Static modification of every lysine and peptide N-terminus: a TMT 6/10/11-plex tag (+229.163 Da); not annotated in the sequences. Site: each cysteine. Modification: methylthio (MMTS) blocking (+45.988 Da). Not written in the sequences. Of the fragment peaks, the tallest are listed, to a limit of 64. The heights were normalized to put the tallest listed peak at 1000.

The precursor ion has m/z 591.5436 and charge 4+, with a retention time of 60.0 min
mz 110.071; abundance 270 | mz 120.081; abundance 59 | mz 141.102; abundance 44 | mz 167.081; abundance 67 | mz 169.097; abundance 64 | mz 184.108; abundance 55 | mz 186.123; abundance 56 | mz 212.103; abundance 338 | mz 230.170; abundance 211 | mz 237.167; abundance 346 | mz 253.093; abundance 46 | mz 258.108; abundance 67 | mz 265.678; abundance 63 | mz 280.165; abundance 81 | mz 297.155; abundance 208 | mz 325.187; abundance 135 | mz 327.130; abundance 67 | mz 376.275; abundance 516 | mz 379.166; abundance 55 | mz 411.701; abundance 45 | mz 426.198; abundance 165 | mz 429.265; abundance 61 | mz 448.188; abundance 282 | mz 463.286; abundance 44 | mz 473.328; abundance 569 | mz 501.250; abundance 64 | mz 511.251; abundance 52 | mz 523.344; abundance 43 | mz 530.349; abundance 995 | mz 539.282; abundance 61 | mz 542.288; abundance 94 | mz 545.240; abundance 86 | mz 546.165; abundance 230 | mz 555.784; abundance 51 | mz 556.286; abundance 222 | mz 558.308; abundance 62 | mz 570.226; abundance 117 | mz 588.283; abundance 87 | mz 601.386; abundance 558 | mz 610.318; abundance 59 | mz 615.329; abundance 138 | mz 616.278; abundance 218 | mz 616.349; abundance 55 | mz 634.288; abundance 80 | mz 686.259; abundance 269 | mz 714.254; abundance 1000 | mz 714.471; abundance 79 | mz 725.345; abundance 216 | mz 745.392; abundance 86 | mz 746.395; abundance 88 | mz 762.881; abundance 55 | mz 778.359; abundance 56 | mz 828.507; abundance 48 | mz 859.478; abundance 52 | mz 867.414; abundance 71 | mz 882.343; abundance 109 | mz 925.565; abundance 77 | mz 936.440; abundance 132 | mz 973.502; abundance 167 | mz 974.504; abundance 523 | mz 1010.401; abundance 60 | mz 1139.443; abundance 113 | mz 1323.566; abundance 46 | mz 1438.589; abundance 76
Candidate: CS[Phospho]PAPAQELADPNLAGPK
Confidence in the match: 0.99
Chemical formula: C93[13C]8H166N23[15N]2O33PS2
Mass error: -0.6 ppm
Bond coverage: 14 of 17
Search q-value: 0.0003
Organism: Mus musculus
Residues the ladder does not order: P3-A4, P5-A6, L9-A10
Marked peaks:
141.102 → internal PA-28
169.097 → internal PA
184.108 → internal PN-28
212.103 → internal PN
230.170 → tag ion
237.167 → y2^2+
258.108 → internal QE
265.678 → y3^2+
297.155 → internal PAQ
325.187 → internal PNL
327.130 → internal DPN
376.275 → y1
379.166 → b1
426.198 → internal PAQE
448.188 → b2-98
463.286 → y7^2+
473.328 → y2
530.349 → y3
539.282 → internal PAQEL
545.240 → b3-98
546.165 → b2
601.386 → y4
610.318 → internal PAQELA
616.278 → b4-98
686.259 → a4
714.254 → b4
714.471 → y5
828.507 → y6
882.343 → b6
925.565 → y7
1010.401 → b7
1139.443 → b8
1323.566 → b10
1438.589 → b11

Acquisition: The origin of the sample is Mus musculus. Conditions of this sample: strain: C57BL/6J; material: quadriceps muscle; extract: TiO2 phosphopeptide enrichment (acetyl-lysine flow-through); sex: female; mixed groups: young, aged, aged + Corylin, pooled reference. Proteins were proteolysed with trypsin. The instrument used was Orbitrap Fusion Lumos.